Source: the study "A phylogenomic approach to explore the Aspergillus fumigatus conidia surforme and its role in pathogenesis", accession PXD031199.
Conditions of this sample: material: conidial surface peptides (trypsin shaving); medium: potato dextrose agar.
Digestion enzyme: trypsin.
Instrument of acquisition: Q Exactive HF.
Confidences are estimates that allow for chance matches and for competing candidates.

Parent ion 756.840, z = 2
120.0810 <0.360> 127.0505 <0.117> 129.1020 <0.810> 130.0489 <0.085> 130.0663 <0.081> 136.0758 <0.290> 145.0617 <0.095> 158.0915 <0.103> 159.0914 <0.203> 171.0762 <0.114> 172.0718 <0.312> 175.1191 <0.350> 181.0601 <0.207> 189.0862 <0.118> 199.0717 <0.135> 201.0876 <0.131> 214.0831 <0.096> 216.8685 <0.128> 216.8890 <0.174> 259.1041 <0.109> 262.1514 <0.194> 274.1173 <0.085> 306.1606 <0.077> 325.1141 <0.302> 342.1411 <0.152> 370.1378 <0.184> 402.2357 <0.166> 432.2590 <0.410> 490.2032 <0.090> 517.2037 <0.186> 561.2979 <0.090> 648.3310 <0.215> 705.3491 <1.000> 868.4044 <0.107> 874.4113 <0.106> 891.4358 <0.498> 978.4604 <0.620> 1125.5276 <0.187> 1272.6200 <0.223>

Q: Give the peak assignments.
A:
175.12 y1
262.15 y2
432.26 y4
561.30 y5
648.33 y6
705.35 y7
891.44 y8
978.46 y9
1125.53 y10
158.09 y1-NH3
874.41 y8-NH3
199.07 b2-H2O
370.14 b4-H2O
517.20 b5-H2O
189.09 a2
127.05 SG-H2O internal
145.06 SG internal
172.07 GN internal
259.10 SGN internal
274.12 SW internal
120.08 F immonium
159.09 W immonium

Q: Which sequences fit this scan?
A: ESGNFSWGSEGISR
Confidence in the match: 0.99

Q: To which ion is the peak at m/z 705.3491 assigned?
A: m/z 705.3491 is y7: the last 7 residues (GSEGISR), charge 1+.

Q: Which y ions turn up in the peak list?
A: y1, y2, y4, y5, y6, y7, y8, y9 and y10.

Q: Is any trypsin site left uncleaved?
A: The peptide contains none.

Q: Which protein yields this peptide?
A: 40S ribosomal protein S8 (CAN33_0050690, A0A505II67, Aspergillus niger), residues 248 to 261 (not unique: other genes encoding it, 6).